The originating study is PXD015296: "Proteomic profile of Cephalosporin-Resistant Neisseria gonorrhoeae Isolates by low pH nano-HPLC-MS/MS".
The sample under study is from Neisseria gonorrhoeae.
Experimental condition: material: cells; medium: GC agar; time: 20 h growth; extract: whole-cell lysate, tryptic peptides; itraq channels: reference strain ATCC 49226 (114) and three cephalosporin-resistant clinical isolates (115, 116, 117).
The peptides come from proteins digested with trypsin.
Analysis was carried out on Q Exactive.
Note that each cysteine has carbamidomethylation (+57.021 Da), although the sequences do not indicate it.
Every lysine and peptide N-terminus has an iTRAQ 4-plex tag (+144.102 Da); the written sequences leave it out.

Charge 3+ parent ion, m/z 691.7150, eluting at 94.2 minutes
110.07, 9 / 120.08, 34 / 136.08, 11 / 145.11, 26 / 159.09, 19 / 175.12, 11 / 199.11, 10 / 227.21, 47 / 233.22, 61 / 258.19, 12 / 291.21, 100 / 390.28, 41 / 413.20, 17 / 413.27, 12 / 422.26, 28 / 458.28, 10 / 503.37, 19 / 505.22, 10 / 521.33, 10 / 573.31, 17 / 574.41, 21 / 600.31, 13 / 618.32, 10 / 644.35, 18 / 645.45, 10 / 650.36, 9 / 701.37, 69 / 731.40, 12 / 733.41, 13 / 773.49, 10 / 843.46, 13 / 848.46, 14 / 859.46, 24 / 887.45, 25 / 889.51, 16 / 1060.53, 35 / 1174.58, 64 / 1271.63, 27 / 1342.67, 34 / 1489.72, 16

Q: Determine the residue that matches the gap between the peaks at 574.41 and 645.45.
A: The separation is 71.04, consistent with alanine (A) at residue mass 71.04.

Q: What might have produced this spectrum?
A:
#1 LWEAGWPTVDEAALVK, probability 99%

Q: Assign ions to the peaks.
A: 291.21 [y1], 390.28 [y2], 503.37 [y3], 574.41 [y4], 645.45 [y5], 889.51 [y7], 258.19 [b1], 644.35 [b4], 701.37 [b5], 887.45 [b6], 859.46 [a6], 413.20 [internal-PTVD], 159.09 [immonium W], 145.11 [whole tag]
Likely interfering peptide: NMDAKPDNPAFTNFLM[+15.9949]EVMK (4+, m/z 691.10): 422.26 [y2], 505.22 [b3], 650.36 [y4], 848.46 [b5], 1060.53 [b7], 1174.58 [b8], 1271.63 [b9], 1342.67 [b10]